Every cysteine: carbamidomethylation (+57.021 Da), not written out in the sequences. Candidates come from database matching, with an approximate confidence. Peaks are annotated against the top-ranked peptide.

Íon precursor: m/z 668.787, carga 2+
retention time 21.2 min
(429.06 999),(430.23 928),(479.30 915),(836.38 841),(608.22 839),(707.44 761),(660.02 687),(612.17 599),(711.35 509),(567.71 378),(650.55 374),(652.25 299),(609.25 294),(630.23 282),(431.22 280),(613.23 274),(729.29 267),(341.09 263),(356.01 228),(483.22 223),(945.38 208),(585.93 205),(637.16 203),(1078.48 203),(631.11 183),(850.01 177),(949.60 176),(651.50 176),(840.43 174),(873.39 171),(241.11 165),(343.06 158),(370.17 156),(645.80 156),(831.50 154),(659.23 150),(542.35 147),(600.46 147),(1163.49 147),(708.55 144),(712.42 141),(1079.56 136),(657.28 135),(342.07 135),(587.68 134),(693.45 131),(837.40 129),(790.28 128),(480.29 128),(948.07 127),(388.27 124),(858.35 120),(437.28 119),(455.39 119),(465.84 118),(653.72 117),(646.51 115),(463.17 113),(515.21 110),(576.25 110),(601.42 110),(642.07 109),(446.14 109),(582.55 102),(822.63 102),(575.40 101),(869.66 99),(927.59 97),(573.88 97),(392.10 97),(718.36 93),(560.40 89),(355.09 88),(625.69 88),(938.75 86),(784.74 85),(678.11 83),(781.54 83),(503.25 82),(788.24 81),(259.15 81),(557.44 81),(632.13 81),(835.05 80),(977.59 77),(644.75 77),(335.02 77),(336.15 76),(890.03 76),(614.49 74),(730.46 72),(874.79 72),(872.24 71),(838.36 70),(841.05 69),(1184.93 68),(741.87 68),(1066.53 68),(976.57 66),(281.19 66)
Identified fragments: {"y4": 479.30, "y7": 836.38, "y5": 608.22, "y6": 707.44, "precursor-18^2": 660.02, "b5-18": 612.17, "b6-18": 711.35, "y5 13C": 609.25, "b5": 630.23, "b5-18 13C": 613.23, "b6": 729.29, "b4-18": 483.22, "b8": 945.38, "y9": 1078.48, "b7-18": 840.43, "b2-18": 241.11, "b3-18": 370.17, "y6 13C": 708.55, "b6-18 13C": 712.42, "y9 13C": 1079.56, "y7 13C": 837.40, "y4 13C": 480.29, "b3": 388.27, "b7": 858.35, "y3": 392.10, "b2": 259.15, "y2": 335.02, "b6 13C": 730.46}
Top candidate: EEEIEVESGCR
Confidence in the match: 99%
Mods: only the fixed ones; Molecular formula: C52H85N15O24S; Monoisotopic mass: 1335.5613 Da; Explained intensity: 44%; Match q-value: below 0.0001; From protein: GNAT family N-acetyltransferase (B2M23_02415, A0AAC9W213); Residues: 125-135; Species: Eubacterium limosum; Measured neutral mass: 1335.559 Da

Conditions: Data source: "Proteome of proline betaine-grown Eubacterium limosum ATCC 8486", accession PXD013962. Biological source: Eubacterium limosum. Sample details: strain: ATCC 8486; material: cells; medium: defined medium with 50 mM proline betaine; treatment: growth substrate proline betaine. Digestion: trypsin. The mass spectrometer used for acquisition was Orbitrap Fusion. Expect fragment mass errors of up to 0.5 m/z.